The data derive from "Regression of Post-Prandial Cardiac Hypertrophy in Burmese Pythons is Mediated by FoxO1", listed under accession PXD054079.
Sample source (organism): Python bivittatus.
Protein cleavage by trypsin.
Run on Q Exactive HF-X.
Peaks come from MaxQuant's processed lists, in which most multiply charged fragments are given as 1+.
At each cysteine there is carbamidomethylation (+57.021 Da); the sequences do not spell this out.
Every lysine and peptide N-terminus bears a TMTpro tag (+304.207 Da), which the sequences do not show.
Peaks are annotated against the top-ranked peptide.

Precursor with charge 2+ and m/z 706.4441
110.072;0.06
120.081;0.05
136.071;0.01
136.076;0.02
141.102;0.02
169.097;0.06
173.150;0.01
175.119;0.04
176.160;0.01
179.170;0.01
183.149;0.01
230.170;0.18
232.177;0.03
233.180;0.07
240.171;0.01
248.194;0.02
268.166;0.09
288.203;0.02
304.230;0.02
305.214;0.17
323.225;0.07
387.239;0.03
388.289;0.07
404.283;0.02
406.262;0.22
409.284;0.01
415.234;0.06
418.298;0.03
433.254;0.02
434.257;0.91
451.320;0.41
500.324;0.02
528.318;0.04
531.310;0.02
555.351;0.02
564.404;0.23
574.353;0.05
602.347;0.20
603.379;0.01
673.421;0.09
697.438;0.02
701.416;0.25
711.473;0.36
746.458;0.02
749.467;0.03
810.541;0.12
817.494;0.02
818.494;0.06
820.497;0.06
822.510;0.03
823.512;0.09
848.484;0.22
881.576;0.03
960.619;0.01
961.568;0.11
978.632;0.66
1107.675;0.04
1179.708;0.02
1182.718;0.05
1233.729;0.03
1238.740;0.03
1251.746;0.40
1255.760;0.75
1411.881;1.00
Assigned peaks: 451.320 y1 | 564.404 y2 | 711.473 y3 | 810.541 y4 | 881.576 y5 | 978.632 y6 | 434.257 b1 | 531.310 b2 | 602.347 b3 | 701.416 b4 | 848.484 b5 | 961.568 b6 | 406.262 a1 | 574.353 a3 | 673.421 a4 | 820.497 a5 | 697.438 prec-H2O++ | 1411.881 prec | 141.102 int. PA-CO | 169.097 int. PA | 268.166 int. PAV | 415.234 int. PAVF | 528.318 int. PAVFL | 120.081 immonium F | 305.214 cleaved tag
Proposed peptide: EPAVFLK
Confidence in the match: 99%
PTMs: only the fixed ones
Molecular formula: C55[13C]14H112N10[15N]4O16
Calculated mass: 1410.8732 Da
Precursor error: +0.3 ppm
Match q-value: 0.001
Taxon: Python bivittatus
Observed mass: 1410.874 Da
Order not shown by the fragments: none